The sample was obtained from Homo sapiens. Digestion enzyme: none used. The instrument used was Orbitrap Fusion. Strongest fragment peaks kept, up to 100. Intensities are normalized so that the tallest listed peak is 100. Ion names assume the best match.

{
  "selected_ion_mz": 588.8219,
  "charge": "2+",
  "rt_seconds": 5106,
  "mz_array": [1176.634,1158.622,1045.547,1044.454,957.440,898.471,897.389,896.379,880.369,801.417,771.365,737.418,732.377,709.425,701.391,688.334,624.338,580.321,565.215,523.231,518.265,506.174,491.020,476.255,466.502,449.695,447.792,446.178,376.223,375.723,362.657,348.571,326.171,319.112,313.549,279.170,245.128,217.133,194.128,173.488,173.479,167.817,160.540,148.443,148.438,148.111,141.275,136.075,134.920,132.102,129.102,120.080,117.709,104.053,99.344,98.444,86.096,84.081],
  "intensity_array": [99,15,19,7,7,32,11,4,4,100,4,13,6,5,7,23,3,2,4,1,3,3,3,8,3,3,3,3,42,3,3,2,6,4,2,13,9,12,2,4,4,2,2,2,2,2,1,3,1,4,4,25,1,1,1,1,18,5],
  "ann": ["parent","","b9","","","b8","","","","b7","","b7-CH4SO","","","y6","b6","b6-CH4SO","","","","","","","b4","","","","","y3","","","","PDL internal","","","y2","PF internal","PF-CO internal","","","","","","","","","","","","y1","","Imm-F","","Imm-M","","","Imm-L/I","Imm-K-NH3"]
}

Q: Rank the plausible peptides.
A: KM[Oxidation]ISPDLPFL (firm)

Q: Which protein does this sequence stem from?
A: GPI inositol-deacylase (PGAP1, Q75T13), residues 726 to 735.

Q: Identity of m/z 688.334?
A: What appears at m/z 688.334 is b6, namely the first 6 residues (KMISPD), charge 1+.

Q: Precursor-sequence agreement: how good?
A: By calculation the m/z is 588.8203, which means an error of +2.7 ppm.

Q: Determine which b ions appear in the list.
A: b4, b6, b7, b8 and b9.